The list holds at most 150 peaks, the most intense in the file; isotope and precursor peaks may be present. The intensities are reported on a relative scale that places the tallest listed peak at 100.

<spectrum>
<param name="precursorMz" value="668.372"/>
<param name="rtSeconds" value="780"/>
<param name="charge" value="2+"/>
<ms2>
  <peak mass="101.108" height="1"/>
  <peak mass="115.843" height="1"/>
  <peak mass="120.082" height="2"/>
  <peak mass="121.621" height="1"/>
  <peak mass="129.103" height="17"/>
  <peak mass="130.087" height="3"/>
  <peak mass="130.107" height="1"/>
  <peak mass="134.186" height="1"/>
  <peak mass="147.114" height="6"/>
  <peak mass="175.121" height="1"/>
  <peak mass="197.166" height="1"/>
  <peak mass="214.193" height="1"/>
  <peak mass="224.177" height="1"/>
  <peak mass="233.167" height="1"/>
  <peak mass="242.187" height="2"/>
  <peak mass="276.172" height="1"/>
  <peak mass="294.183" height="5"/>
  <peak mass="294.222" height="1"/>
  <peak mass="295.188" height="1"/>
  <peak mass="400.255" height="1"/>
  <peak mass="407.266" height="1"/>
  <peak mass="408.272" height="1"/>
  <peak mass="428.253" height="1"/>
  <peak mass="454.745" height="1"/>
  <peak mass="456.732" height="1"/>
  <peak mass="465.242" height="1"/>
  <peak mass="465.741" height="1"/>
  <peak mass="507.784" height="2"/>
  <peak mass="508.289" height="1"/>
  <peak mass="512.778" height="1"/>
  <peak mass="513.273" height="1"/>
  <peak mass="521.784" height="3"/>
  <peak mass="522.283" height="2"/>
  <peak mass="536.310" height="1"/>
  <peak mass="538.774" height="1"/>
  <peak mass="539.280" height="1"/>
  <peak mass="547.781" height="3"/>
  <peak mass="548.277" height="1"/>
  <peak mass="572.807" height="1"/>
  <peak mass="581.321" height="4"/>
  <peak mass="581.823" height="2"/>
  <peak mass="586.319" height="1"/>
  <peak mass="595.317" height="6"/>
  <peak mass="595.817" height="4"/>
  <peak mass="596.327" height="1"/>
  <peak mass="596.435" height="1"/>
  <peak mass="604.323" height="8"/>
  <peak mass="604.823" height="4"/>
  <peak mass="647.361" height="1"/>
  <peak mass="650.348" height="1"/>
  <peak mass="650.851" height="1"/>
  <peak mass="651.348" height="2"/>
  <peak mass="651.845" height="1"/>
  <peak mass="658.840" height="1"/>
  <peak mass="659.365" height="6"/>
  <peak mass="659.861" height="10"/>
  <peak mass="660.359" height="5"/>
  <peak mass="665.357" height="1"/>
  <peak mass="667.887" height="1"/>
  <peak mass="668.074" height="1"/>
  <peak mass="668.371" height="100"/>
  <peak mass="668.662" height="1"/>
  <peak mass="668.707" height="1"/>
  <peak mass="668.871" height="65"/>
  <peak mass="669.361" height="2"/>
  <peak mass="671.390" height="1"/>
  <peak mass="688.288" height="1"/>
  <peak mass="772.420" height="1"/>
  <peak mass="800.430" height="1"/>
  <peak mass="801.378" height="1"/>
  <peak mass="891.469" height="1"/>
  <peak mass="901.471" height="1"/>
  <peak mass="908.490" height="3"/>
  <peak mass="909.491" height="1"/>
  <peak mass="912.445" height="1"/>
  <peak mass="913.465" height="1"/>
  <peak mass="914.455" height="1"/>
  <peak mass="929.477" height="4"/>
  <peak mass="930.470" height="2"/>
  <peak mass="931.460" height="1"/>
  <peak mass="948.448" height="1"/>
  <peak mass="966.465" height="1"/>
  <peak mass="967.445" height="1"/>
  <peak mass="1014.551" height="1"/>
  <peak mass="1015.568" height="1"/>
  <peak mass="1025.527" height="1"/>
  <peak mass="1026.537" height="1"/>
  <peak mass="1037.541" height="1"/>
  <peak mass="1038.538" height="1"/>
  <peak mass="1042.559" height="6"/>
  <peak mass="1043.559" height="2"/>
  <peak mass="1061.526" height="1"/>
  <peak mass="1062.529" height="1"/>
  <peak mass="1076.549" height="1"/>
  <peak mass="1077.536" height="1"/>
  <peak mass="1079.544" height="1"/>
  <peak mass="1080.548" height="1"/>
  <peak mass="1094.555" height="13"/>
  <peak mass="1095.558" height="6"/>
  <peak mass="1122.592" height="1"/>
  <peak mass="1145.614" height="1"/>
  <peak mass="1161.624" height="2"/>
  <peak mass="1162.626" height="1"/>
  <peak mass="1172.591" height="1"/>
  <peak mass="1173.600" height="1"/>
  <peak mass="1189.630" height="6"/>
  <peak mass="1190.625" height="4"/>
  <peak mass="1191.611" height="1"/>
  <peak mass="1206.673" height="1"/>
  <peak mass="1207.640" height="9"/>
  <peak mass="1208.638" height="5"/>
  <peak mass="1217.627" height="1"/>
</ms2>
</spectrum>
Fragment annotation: a1 at 101.108, immonium F at 120.082, y1-H2O at 129.103, y1-NH3 at 130.087, y1-H2O M+1 at 130.107, y1 at 147.114, a2 at 214.193, b2-H2O at 224.177, b2 at 242.187, y2-H2O at 276.172, y2 at 294.183, y2 M+1 at 295.188, a4 at 400.255, y3 at 407.266, y3 M+1 at 408.272, b4 at 428.253, y7 2+ at 454.745, b8-NH3 2+ at 456.732, b8 2+ at 465.242, b8 2+ M+1 at 465.741, b9-H2O 2+ at 512.778, b9-NH3 2+ at 513.273, b9 2+ at 521.784, b9 2+ M+1 at 522.283, y4 at 536.310, y9-H2O 2+ at 538.774, y9-H2O 2+ M+1 at 539.280, y9 2+ at 547.781, b10-H2O 2+ at 586.319, b10 2+ at 595.317, b10 2+ M+1 at 595.817, y10 2+ at 604.323, y10 2+ M+1 at 604.823, p-H2O 2+ at 659.365, p-NH3 2+ at 659.861, p-NH3 2+ M+1 at 660.359, y5 at 665.357, p 2+ at 668.371, p 2+ M+1 at 668.871, b6 at 671.390, b7 at 800.430, y7-NH3 at 891.469, y7 at 908.490, y7 M+1 at 909.491, b8-NH3 at 912.445, b8 at 929.477, b9-NH3 at 1025.527, b9-NH3 M+1 at 1026.537, y8 at 1037.541, y8 M+1 at 1038.538, b9 at 1042.559, b9 M+1 at 1043.559, y9-H2O at 1076.549, y9-NH3 at 1077.536, y9 at 1094.555, y9 M+1 at 1095.558, b10 at 1189.630, b10 M+1 at 1190.625, y10 at 1207.640, y10 M+1 at 1208.638
Rank 1: KLGESREELFK
Probability: 99%
Next best: none
Chemical formula: C59H98N16O19; Calculated mass: 1334.7194 Da; Share of listed intensity explained: 89%; Backbone bonds with an ion: 9 of 10; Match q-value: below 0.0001; Neutral mass: 1334.729 Da; Order not fixed by the main ion series: S5-R6

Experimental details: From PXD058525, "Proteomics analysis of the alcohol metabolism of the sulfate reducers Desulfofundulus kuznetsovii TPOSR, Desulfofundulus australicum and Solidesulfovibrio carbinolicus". The sample: material: cells; genotype: wild type; treatment: electron donor: ethanol; dose: 20 mM; medium: sulfate basal medium with cobalt and vitamin B12; time: mid-exponential phase. For digestion, trypsin was used. Instrument used: Orbitrap Exploris 480. Fragmentation used: HCD.